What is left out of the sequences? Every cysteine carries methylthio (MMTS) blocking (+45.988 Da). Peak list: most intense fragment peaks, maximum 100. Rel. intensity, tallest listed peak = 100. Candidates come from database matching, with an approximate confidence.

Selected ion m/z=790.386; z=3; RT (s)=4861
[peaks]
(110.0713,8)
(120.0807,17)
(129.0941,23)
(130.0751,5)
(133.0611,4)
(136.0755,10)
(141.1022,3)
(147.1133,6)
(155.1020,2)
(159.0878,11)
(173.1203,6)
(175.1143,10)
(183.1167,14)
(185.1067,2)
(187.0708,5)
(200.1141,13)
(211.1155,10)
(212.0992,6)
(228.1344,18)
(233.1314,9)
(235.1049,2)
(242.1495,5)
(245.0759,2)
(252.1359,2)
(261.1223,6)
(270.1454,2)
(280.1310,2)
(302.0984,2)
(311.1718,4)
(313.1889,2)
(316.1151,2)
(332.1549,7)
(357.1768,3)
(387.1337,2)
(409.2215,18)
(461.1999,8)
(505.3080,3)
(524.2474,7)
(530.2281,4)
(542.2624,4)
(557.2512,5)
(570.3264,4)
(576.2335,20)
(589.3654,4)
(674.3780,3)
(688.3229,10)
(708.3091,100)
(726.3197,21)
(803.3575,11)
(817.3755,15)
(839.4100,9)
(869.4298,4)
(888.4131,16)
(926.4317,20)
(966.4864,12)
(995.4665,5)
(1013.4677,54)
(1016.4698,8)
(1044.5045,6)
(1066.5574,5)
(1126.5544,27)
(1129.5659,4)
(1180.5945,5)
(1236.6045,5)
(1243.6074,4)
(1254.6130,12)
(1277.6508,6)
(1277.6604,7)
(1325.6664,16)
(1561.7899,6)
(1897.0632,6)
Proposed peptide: LNPYAEDLQAQLSSLW(ox)DSFR
Est. probability: 0.90
Competing matches: none
Theoretical neutral mass: 2368.1335 Da; Intensity explained: 59%; Backbone bonds with an ion: 12 of 19; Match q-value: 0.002; Protein: Apolipoprotein A-IV (apoeb, A0AAD8CTK5); Precursor neutral mass: 2368.136 Da; Stretches of unproven order: L1-N2, P3-E6, L8-Q9, S18-R20
What each peak is:
120.0807: imm(F)
136.0755: imm(Y)
228.1344: b2
242.1495: internal-LQ
245.0759: internal-ED
261.1223: internal-PY
313.1889: internal-LQA
316.1151: internal-AED
357.1768: internal-DLQ
409.2215: y3
524.2474: y4
542.2624: b5-NH3
576.2335: internal-PYAED
688.3229: b6
708.3091: y5-H2O
726.3197: y5
803.3575: b7
839.4100: y6
926.4317: y7
995.4665: y8-H2O
1013.4677: y8
1044.5045: b9
1126.5544: y9
1236.6045: y10-H2O
1243.6074: b11
1254.6130: y10
1325.6664: y11

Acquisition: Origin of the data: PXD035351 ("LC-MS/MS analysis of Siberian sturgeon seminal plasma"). Sample from Acipenser baerii. Sample conditions: material: seminal plasma; treatment: LH-RH injection. Proteins were cut into peptides with trypsin. Acquisition was done on Orbitrap Exploris 480.